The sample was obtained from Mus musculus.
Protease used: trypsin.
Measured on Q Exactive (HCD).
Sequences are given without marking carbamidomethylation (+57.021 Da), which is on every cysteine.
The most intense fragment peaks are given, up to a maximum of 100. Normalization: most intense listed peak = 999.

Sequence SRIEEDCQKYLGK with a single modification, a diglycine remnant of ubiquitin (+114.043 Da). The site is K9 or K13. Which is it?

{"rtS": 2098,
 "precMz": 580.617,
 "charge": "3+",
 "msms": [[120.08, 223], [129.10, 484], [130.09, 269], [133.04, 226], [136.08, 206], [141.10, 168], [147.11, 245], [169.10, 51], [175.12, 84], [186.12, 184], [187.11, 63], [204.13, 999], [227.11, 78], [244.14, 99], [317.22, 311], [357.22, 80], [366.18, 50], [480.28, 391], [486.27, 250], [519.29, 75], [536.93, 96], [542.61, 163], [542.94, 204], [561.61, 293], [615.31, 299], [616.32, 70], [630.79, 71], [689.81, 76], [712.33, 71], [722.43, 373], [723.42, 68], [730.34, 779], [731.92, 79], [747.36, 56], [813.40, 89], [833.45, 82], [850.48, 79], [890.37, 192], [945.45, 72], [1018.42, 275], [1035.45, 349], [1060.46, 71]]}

Compatible with y2 at 204.13, y3 at 317.22 and y4 at 480.28: K9. Not compatible: K13. Position of the modification: K9. Written out: SRIEEDCQK(+114.04)YLGK.

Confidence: high
Annotated peaks: y1 (147.11), y2 (204.13), y3 (317.22), y4 (480.28), y5 (722.43), y6 (850.48), b2 (244.14), b3 (357.22), b4 (486.27), b5 (615.31), b6 (730.34), b7 (890.37), b8 (1018.42), b9^2+ (630.79), b10^2+ (712.33), y1-H2O (129.10), y1-NH3 (130.09), y2-H2O (186.12), y2-NH3 (187.11), y6-NH3 (833.45), b2-NH3 (227.11), internal K(+114.04)YL (519.29), imm. C(cam) (133.04), imm. Y (136.08)